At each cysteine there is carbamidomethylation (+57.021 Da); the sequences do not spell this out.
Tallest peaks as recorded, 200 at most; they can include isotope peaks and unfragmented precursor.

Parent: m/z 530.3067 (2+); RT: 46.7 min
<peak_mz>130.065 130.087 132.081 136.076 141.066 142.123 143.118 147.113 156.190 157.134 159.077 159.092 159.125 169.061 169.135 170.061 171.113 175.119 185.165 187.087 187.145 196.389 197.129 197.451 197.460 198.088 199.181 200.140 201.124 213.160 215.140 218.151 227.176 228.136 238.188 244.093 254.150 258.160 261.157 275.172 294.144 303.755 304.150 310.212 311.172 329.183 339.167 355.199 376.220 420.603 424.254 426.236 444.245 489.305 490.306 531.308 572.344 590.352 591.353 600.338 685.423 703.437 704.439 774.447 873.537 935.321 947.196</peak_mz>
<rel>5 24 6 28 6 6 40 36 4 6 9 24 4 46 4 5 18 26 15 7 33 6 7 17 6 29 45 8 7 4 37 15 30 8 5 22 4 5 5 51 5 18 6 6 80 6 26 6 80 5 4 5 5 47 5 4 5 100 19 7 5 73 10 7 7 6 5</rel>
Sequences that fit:
1) EGGLLTLTGAK | firm, 99%
Calculated mass: 1058.5972 Da | Mass error: +1.6 ppm | Bonds covered: 9 of 10 | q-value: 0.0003 | Source protein: Dihydropteridine reductase (QDPR, A0A9L0RPX9) | Organism: Equus caballus | Order not fixed by the main ion series: E1-G2
Assigned peaks: 147.113 (y1) | 218.151 (y2) | 275.172 (y3) | 376.220 (y4) | 489.305 (y5) | 590.352 (y6) | 703.437 (y7) | 873.537 (y9) | 244.093 (b3) | 130.087 (y1-NH3) | 200.140 (y2-H2O) | 201.124 (y2-NH3) | 572.344 (y6-H2O) | 685.423 (y7-H2O) | 169.061 (b2-H2O) | 339.167 (b4-H2O) | 159.077 (a2) | 143.118 (int(GL-CO)) | 171.113 (int(GL)) | 187.145 (int(LT-CO)) | 197.129 (int(LT-H2O)) | 199.181 (int(LL-CO)) | 215.140 (int(LT)) | 227.176 (int(LL)) | 228.136 (int(GGL)) | 490.306 (y5 iso1) | 591.353 (y6 iso1) | 704.439 (y7 iso1)

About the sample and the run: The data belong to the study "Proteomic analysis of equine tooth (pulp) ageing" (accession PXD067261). Sample: Equus caballus. Conditions of this sample: material: dental pulp of cheek tooth; extract: guanidine hydrochloride extract. Enzyme: trypsin. MS used: Q Exactive HF.